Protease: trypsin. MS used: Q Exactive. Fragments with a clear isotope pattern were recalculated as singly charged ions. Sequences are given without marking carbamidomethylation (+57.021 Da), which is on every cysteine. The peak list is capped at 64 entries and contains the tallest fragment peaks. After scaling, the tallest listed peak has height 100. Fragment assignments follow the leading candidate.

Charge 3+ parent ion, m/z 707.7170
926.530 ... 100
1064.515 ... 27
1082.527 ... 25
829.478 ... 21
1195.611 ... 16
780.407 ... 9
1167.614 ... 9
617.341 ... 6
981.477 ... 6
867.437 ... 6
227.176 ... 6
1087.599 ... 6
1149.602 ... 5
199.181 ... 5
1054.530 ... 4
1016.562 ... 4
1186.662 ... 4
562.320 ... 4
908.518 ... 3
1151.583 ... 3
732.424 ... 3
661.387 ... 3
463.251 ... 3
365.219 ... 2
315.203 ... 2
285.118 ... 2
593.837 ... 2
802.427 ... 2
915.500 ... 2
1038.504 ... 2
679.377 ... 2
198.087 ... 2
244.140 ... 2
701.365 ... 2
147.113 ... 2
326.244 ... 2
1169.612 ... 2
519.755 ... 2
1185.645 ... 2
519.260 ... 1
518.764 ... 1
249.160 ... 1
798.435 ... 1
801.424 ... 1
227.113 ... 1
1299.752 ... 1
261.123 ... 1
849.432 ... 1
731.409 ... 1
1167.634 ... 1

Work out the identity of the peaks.
147.113 is y1, 227.113 is b2-NH3, 244.140 is b2, 261.123 is int PY, 365.219 is int PPAV, 463.251 is y5, 562.320 is y6, 617.341 is b5, 661.387 is y7, 732.424 is y8, 780.407 is b6, 829.478 is y9, 849.432 is b7-H2O, 867.437 is b7, 908.518 is y10-H2O, 926.530 is y10, 981.477 is b8, 1054.530 is a9, 1064.515 is b9-H2O, 1082.527 is b9, 1167.614 is a10, 1195.611 is b10

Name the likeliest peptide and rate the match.
SRPYLYSNTLPPAVVGSATK (99%)

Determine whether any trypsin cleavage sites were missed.
No, none.

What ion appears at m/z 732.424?
mz=732.424; ion=y8; description=the last 8 residues (AVVGSATK), charge 1+

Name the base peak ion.
At m/z 926.530: y10, corresponding to the last 10 residues (PPAVVGSATK), charge 1+.

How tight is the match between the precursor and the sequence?
The error is +1.2 ppm, given a calculated m/z of 707.7161.